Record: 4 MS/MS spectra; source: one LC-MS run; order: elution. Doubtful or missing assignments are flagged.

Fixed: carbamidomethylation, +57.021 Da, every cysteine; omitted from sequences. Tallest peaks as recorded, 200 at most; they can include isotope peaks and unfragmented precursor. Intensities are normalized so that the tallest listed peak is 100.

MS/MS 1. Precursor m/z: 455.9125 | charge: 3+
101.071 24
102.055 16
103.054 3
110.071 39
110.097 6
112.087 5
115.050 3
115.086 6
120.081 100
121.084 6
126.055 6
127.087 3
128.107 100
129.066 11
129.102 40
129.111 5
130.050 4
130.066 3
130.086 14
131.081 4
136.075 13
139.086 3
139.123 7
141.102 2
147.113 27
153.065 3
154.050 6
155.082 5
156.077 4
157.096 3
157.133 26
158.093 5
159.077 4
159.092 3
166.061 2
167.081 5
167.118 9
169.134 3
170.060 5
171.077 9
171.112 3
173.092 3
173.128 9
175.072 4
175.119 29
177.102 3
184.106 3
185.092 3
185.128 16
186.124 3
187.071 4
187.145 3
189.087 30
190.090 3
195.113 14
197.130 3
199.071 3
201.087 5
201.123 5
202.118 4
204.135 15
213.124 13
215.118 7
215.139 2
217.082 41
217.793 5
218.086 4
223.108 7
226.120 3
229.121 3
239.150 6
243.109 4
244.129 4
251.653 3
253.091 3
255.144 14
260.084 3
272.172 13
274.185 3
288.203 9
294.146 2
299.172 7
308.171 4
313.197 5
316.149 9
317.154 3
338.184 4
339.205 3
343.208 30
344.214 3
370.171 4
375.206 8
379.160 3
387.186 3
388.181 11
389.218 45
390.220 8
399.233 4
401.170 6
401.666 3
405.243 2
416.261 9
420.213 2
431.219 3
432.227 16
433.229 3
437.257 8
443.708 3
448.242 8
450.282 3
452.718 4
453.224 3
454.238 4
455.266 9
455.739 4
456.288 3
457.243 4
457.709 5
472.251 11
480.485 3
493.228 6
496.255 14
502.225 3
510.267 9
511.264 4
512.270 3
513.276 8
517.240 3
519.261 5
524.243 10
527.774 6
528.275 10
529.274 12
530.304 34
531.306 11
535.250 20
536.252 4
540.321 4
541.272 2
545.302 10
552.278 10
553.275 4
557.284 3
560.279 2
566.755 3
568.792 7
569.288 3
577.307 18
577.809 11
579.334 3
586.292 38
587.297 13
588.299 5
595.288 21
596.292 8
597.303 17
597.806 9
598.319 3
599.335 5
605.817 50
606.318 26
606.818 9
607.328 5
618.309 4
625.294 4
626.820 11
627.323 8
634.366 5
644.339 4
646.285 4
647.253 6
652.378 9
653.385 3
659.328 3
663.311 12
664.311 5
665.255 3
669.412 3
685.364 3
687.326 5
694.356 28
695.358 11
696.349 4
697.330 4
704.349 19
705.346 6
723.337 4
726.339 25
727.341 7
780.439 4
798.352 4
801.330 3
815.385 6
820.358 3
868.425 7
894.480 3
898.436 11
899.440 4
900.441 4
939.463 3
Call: [Acetyl]-LGVRPSQGGEAPR (0.85)
Bond coverage: 11 of 12
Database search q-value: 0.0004
Source protein: Fibronectin (FN1, P02751)
Location: 1117-1129
Stretches of unproven order: P5-S6
What each peak is:
a1 128.11
y12(2+) 605.82
y6 586.29
y3 343.21
y1 175.12
y12(2+) 13C 606.32
Q immonium 101.07
y11(2+) 577.31
y12-17(2+) 597.30
a2 185.13
E immonium 102.06
y2-17 255.14
b2-18 195.11
y2 272.17
y6 13C 587.30
b2 213.12
y5 529.27
y4 472.25
y9 898.44
y11(2+) 13C 577.81
b6 652.38
y12(2+) 13C2 606.82
y12-17(2+) 13C 597.81
y11-17(2+) 568.79
y10(2+) 527.77
R-17 immonium 112.09
y1-17 158.09
a1 13C 129.11
y6 13C2 588.30
y10-17(2+) 519.26
internal GVR 313.20
b6-18 634.37
y7-18 696.35
y9 13C 899.44
y9 13C2 900.44
y4-18 454.24
internal PSQG 370.17
y7-17 697.33
b7 780.44
internal QGG 243.11
y5-18 511.26
b4-18 450.28
y3 13C 344.21
b9 894.48
b6 13C 653.39

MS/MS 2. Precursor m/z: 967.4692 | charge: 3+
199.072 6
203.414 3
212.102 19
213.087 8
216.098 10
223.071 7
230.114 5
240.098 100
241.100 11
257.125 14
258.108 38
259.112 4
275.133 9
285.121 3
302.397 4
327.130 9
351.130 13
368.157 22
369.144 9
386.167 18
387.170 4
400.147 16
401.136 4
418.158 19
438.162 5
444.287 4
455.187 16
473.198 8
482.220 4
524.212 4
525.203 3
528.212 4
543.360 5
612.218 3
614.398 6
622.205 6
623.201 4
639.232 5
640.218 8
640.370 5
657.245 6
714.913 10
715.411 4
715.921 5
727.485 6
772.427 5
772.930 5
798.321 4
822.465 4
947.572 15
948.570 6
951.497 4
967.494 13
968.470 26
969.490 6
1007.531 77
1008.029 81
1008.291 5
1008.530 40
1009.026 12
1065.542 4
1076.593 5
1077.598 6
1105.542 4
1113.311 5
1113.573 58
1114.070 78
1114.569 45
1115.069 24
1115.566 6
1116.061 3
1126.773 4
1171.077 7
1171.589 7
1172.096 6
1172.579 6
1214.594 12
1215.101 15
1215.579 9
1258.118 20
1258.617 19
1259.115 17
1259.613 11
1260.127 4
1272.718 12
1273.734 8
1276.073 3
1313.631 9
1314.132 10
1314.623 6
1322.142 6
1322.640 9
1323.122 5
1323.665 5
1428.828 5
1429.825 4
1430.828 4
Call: [Acetyl]-SQQSSDPDPNCVDRPVEGYLAVAVVR (0.90)
Bond coverage: 15 of 25
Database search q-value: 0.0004
Source protein: Lactotransferrin (LTF, P02788)
Location: 436-461
Stretches of unproven order: S1-Q2, P7-D8, P9-V12, P15-V16, G18-Y19, A23-R26
What each peak is:
b2-18 240.10
y18(2+) 13C 1008.03
y20(2+) 13C 1114.07
y18(2+) 1007.53
y20(2+) 1113.57
y20(2+) 13C2 1114.57
y18(2+) 13C2 1008.53
b2 258.11
y20(2+) 13C3 1115.07
b3-18 368.16
y23(2+) 1258.12
internal QSSD 418.16
y23(2+) 13C 1258.62
internal PN 212.10
b3 386.17
y23(2+) 13C2 1259.12
b4-18 455.19
y9 947.57
y22(2+) 13C 1215.10
internal QQ 257.13
y22(2+) 1214.59
y18(2+) 13C3 1009.03
y12 1272.72
y23(2+) 13C3 1259.61
b2-18 13C 241.10
y24-17(2+) 13C 1314.13
internal QS 216.10
y13(2+) 714.91
y24-17(2+) 1313.63
y24(2+) 13C 1322.64
internal DPN 327.13
b3-17 369.14
b4 473.20
internal DP 213.09
y21(2+) 1171.08
y21(2+) 13C 1171.59
y24-17(2+) 13C2 1314.62
y21(2+) 13C2 1172.10
y7 727.49
y10 13C 1077.60
y9 13C 948.57
y6 614.40
y24(2+) 1322.14
b6-18 657.25
y5 543.36
y10 1076.59
y13 1428.83
y14(2+) 772.43
a2 230.11
y14(2+) 13C 772.93
y4 444.29
y13 13C 1429.83
y13(2+) 13C 715.41
b2 13C 259.11
y13 13C2 1430.83
b3 13C 387.17

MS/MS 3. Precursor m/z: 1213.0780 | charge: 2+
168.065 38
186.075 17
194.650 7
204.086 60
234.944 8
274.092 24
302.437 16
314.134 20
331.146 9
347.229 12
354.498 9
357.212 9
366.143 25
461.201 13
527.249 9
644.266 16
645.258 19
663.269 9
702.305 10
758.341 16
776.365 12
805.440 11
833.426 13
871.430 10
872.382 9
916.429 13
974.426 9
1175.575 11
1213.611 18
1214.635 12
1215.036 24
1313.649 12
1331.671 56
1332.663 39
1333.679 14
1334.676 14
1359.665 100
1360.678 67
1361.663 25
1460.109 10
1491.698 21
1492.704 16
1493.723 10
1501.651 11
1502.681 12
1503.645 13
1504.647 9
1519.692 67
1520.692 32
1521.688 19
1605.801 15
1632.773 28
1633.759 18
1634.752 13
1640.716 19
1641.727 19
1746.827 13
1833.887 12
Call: ETTFNSLLCPSGGEVS[Formyl]EELSLK (0.35)
What each peak is:
y13 1359.67
y14 1519.69
y13 13C 1360.68
y14 13C 1520.69
y15 1632.77
b3-18 314.13
y14 13C2 1521.69
b4-18 461.20
y7 833.43
y3 347.23
y14-17 1502.68
y11 1175.58
b6-17 663.27
internal PSGGEV 527.25

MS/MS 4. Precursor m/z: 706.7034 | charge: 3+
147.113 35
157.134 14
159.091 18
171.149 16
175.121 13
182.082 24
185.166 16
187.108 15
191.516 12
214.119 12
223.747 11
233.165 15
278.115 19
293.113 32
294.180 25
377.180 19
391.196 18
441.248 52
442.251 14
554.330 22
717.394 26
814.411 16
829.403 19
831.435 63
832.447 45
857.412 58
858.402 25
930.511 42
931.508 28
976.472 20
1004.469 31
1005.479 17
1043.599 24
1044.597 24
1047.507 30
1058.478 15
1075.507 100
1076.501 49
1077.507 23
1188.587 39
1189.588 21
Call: ELDRDT[Formyl]VFALVNYIFFK (0.50); or [Formyl]-ELDRDTVFALVNYIFFK (0.25)
The fragments leave the site open.
What each peak is, assuming the first:
b9 1075.51
y6 831.44
b7 857.41
y3 441.25
b9 13C 1076.50
y7 930.51
b10 1188.59
y1 147.11
b8 1004.47
a9 1047.51
y7 13C 931.51
y5 717.39
y2 294.18
y8 13C 1044.60
y8 1043.60
b9 13C2 1077.51
y4 554.33
b10 13C 1189.59
a8 976.47
a7 829.40
internal NY 278.12
internal VNY 377.18
internal NYI 391.20
b8 13C 1005.48
y6-17 814.41
b9-17 1058.48
y3 13C 442.25
internal VN 214.12

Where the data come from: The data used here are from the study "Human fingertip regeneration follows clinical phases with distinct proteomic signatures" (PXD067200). Sample source (organism): Homo sapiens. Recorded for this sample: material: wound fluid; clinical group: fingertip amputation wound; treatment: silicone finger cap. Digested with trypsin. Measured on Q Exactive HF.